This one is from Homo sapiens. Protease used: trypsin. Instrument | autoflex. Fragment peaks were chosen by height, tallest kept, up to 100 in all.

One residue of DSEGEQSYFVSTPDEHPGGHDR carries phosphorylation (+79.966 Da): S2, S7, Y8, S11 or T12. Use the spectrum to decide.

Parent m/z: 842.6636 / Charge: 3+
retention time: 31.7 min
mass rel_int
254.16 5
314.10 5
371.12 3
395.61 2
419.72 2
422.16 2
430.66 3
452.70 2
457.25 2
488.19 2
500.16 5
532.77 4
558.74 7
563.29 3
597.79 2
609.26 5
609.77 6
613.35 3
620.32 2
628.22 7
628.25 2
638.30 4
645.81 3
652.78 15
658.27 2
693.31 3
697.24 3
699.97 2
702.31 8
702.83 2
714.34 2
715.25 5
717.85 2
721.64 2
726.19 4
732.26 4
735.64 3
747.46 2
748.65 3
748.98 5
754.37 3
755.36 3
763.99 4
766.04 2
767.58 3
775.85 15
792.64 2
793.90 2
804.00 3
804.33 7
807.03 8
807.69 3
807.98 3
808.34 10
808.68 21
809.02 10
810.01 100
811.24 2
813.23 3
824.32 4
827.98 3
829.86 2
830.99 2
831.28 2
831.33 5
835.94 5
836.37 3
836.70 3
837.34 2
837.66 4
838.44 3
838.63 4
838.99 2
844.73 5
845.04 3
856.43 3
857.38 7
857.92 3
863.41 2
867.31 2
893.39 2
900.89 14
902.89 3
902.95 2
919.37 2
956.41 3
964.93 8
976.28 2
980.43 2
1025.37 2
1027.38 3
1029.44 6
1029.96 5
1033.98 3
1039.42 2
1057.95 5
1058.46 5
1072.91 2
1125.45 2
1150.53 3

It sits on S2: DS(ph)EGEQSYFVSTPDEHPGGHDR. Checked against y16(2+) at 900.89, y17(2+) at 964.93 and y18(2+) at 1029.44: S2 fits, no fit for S7. Agreement with y15(2+) at 857.38, y16(2+) at 900.89 and y17(2+) at 964.93 is found for S2 but not for Y8. Looking at y12(2+) at 652.78, y14(2+) at 775.85 and y16(2+) at 900.89, the match is with S2, not with S11.

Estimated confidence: 99%
Matched peaks:
638.30  y6
452.70  y8(2+)
558.74  y10(2+)
609.26  y11(2+)
652.78  y12(2+)
702.31  y13(2+)
775.85  y14(2+)
857.38  y15(2+)
900.89  y16(2+)
964.93  y17(2+)
1029.44  y18(2+)
1057.95  y19(2+)
726.19  b6
813.23  b7
976.28  b8
693.31  y13-18(2+)
956.41  y17-17(2+)
314.10  b3-98
371.12  b4-98
500.16  b5-98
628.22  b6-98
715.25  b7-98
1025.37  b9-98
810.01  prec-98(3+)